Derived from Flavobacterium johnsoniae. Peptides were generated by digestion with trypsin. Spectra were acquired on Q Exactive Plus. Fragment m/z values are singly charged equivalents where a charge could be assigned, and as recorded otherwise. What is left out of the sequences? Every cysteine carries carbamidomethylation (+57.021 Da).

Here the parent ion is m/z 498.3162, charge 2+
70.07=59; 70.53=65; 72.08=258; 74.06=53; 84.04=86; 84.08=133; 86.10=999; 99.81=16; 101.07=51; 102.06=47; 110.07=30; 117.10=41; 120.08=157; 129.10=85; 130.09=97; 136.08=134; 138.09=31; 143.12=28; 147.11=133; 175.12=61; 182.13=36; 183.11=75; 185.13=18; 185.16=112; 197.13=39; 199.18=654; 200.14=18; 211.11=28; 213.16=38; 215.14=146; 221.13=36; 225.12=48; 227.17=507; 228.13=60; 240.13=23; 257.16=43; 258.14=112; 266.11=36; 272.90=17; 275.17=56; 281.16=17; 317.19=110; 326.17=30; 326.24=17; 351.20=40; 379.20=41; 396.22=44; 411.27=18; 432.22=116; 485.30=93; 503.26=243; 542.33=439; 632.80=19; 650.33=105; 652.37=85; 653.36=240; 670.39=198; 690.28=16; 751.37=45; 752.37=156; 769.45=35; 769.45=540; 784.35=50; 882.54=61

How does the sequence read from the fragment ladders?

The precursor's neutral mass is 994.618 Da, given m/z 498.3162 and charge 2+.

Starting from water plus a proton (19.018), the y series reads from the C-terminus:
y1 147.11: +128.09 = K
y2 275.17: +128.06 = Q
y4 485.30: +210.13 = a gap that could be L/I + P
y5 542.33: +57.03 = G
y6 670.39: +128.06 = Q
y7 769.45: +99.06 = V
y8 882.54: +113.09 = L/I
How far from the last y ion to MH+? 113.09 = L/I

The b ladder begins at 1.007 (a proton) and is read from the N-terminus:
b2 227.17: +226.16 = perhaps L/I + L/I
b3 326.24: +99.07 = V

These singly charged ions give only part of the sequence: LLVQG[gap 210.13]QK. L is written for L/I.

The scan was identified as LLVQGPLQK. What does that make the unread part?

210.13: PL, 210.137 by calculation
Whole peptide: calculated 994.618 Da, measured 994.618.

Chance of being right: 0.99
Fragment assignments: y1 (147.11); y2 (275.17); y4 (485.30); y5 (542.33); y6 (670.39); y7 (769.45); y8 (882.54); b2 (227.17); b3 (326.24); y1-H2O (129.10); y1-NH3 (130.09); y2-H2O (257.16); y2-NH3 (258.14); y6-NH3 (653.36); a2 (199.18); internal LV-CO (185.16); internal VQ-CO (200.14); internal LV (213.16); internal VQ (228.13); internal QGPL (396.22); immonium P (70.07); immonium V (72.08); immonium Q-NH3 (84.04); immonium K-NH3 (84.08); immonium L/I (86.10); immonium Q (101.07)